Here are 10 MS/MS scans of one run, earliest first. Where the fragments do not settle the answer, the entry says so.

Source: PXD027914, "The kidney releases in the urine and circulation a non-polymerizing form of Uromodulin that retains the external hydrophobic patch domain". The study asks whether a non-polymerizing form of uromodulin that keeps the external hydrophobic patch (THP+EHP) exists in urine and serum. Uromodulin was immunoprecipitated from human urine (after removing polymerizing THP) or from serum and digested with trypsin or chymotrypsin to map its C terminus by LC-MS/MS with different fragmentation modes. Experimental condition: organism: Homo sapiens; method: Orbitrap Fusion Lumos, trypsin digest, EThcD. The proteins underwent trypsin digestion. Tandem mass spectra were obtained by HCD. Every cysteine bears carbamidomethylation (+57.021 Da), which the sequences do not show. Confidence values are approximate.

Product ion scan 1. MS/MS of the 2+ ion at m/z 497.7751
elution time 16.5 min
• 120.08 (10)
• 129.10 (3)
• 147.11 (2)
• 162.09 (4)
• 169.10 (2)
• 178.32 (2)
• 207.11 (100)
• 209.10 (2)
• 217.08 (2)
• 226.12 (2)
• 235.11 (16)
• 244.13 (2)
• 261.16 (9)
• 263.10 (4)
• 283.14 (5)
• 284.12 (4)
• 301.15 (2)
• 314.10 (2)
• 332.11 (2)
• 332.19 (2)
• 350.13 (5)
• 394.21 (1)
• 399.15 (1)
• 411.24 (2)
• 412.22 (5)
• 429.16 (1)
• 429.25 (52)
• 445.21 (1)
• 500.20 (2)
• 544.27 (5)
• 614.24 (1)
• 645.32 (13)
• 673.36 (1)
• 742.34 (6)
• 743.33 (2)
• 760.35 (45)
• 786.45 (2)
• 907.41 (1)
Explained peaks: nothing assigned
Potential peptides: no confident match
Seems to contain ions of: SFDTDPANK (2+), giving y1 147.11; b2 235.11; y2 261.16; y3 332.19; b3 350.13; y4 429.25; y5 544.27; y6 645.32; y7 760.35; y8 907.41

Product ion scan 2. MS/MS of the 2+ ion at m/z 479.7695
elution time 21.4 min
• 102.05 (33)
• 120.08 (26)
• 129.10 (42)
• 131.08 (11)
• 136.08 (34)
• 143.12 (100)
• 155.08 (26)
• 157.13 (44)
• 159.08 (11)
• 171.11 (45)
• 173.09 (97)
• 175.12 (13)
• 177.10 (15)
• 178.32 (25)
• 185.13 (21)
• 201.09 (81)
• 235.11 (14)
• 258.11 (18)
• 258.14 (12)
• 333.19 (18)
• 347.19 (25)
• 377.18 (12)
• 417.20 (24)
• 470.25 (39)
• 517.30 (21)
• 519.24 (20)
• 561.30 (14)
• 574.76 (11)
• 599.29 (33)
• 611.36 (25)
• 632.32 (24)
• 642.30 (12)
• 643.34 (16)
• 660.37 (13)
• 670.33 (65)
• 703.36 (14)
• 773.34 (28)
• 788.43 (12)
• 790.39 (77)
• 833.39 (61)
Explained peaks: y1 175.12; y5 561.30; y6 660.37; y7 788.43; b2 171.11; y6-NH3 643.34; a2 143.12; E immonium 102.05
Potential peptides:
1. AVQVTVGER: moderate
Probable co-eluting peptide: AEAEGFYAEHSAR (3+), giving b2 201.09; y3 333.19; y4 470.25; y5 599.29; y6 670.33; y7 833.39

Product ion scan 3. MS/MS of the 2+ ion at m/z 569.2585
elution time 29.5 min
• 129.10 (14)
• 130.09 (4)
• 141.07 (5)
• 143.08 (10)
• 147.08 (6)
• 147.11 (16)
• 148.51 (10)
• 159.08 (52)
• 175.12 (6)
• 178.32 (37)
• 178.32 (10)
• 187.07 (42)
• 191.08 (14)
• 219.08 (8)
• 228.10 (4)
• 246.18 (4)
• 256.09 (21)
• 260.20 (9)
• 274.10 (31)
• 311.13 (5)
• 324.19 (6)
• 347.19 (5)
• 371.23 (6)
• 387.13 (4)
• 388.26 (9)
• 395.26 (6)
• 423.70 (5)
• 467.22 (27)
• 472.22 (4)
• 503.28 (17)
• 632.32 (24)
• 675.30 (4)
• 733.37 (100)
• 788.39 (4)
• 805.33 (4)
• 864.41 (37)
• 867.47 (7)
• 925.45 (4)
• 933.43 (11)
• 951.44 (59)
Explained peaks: y1 147.11; y2 260.20; y3 388.26; y4 503.28; y5 632.32; y6 733.37; y7 864.41; y8 951.44; b2 187.07; b3 274.10; y1-H2O 129.10; y1-NH3 130.09; y3-NH3 371.23; y7-H2O(2+) 423.70; y8-H2O 933.43; y8-H2O(2+) 467.22; b3-H2O 256.09; b4-H2O 387.13; a2 159.08; internal SM-CO 191.08; internal SM 219.08
Potential peptides:
1. DASMTEDQLK: very high

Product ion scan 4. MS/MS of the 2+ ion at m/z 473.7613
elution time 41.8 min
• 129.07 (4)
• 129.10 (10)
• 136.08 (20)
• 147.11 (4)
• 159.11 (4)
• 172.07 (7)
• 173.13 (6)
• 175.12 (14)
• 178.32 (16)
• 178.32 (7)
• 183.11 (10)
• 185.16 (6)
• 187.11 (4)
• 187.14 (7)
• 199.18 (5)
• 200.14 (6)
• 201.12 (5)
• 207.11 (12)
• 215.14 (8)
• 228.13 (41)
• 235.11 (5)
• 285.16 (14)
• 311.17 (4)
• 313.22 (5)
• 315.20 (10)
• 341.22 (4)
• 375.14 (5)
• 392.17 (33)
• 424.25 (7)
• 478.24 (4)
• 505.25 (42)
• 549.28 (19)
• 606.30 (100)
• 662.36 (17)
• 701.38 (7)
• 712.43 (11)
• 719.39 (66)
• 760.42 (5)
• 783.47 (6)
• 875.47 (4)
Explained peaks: y1 175.12; y4 478.24; y5 549.28; y6 662.36; b2 172.07; b3 285.16
Potential peptides:
1. NGLIAATMR: high

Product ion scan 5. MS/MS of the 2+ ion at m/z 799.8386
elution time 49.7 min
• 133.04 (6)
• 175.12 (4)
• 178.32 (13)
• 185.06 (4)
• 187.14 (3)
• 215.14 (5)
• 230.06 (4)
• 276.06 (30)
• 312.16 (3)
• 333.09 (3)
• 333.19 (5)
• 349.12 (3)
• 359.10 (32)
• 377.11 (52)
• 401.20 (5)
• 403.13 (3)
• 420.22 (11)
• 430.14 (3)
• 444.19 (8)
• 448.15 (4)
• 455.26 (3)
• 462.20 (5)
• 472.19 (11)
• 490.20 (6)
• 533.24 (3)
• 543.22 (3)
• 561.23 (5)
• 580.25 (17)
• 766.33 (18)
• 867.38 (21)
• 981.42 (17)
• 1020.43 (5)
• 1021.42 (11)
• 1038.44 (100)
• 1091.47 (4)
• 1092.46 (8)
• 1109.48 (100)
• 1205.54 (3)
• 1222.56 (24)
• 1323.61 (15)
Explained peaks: nothing assigned
Potential peptides: no confident match

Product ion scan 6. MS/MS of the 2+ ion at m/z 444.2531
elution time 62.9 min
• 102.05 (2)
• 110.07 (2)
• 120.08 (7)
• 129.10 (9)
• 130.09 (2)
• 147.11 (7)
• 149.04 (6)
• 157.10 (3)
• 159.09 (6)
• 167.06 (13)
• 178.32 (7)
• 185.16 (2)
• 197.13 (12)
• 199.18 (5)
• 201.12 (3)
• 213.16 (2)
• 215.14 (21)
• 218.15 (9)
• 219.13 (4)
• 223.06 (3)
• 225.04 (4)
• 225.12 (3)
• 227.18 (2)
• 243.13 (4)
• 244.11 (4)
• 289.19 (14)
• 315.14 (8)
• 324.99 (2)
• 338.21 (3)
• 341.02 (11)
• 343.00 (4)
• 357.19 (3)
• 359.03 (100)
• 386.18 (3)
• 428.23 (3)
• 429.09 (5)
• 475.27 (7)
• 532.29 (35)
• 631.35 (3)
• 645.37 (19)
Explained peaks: y1 147.11; y2 218.15; y3 289.19; y4 475.27; y5 532.29; y6 645.37; b2 243.13; y1-H2O 129.10; y1-NH3 130.09; y2-NH3 201.12; b2-H2O 225.12; b3-H2O 338.21; a1 102.05; a2 215.14; internal GWA 315.14; internal LGW 357.19; internal GWAA 386.18; internal LGWA 428.23; W immonium 159.09
Potential peptides:
1. ELLGWAAK: very high

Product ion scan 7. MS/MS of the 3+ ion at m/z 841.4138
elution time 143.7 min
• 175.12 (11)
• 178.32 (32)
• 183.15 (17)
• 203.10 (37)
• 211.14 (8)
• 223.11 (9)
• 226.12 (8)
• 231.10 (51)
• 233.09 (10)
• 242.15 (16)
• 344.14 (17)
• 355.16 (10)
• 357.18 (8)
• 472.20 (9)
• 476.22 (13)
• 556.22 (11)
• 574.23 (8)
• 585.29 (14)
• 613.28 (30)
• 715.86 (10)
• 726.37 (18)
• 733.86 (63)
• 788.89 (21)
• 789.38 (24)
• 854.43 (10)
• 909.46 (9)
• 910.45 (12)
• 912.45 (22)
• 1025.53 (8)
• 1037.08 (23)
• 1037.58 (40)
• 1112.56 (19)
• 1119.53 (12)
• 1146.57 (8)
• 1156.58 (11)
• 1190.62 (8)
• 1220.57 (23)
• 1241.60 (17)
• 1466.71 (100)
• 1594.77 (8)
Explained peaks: y1 175.12; y3 476.22; y4 613.28; y5 726.37; y6 912.45; y7 1025.53; y8 1112.56; y9 1241.60; y11 1466.71; y11(2+) 733.86; y12 1594.77; y13(2+) 854.43; y18(2+) 1146.57; b2 231.10; b5 574.23; y12-H2O(2+) 788.89; y12-NH3(2+) 789.38; y14-H2O(2+) 909.46; b5-H2O 556.22; b8-H2O 910.45; a2 203.10; internal QP 226.12; internal LQ 242.15; internal LDD 344.14; internal PQE 355.16; internal DLQ 357.18; internal DDLQ 472.20
Potential peptides:
1. TELDDLQLQPQESLWLHWDR: very high

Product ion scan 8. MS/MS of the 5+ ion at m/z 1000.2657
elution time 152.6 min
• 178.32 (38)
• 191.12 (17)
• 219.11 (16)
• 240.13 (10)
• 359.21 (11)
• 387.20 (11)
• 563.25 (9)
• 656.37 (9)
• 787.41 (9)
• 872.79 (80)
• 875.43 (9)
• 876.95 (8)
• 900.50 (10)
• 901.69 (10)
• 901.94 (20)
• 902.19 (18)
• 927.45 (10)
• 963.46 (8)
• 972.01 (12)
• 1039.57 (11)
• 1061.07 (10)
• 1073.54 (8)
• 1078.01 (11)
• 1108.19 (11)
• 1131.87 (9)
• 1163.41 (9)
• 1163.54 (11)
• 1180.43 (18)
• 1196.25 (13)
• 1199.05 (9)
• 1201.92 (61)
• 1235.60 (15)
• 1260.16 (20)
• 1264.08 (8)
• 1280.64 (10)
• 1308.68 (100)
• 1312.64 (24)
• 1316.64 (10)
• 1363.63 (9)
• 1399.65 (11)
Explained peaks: nothing assigned
Potential peptides: unassigned

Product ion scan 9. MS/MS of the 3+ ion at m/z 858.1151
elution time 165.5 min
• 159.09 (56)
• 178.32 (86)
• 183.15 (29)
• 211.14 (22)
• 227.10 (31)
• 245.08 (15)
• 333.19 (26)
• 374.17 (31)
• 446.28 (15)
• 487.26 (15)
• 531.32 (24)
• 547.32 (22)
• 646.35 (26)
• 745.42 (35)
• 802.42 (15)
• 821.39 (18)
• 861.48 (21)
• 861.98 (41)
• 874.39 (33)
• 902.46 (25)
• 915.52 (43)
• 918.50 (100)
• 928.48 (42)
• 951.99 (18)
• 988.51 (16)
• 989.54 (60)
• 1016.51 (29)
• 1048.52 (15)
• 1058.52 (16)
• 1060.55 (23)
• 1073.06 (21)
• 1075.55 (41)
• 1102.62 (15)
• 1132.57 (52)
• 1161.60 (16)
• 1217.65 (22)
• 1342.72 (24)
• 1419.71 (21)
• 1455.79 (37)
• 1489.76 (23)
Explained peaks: nothing assigned
Potential peptides: unidentified

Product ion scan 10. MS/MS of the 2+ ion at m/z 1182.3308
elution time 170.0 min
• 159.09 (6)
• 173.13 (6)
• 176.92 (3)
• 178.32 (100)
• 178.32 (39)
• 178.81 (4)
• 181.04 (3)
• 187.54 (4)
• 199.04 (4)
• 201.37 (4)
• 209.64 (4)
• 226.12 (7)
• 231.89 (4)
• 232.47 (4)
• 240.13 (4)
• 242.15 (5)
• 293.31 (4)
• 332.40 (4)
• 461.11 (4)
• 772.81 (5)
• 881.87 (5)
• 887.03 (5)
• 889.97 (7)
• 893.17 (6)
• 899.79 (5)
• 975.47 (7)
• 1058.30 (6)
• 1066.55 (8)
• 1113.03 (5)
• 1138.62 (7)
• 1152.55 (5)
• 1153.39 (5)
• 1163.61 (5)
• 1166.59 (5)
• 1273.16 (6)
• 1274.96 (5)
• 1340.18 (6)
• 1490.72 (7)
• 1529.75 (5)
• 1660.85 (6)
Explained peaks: nothing assigned
Potential peptides: none found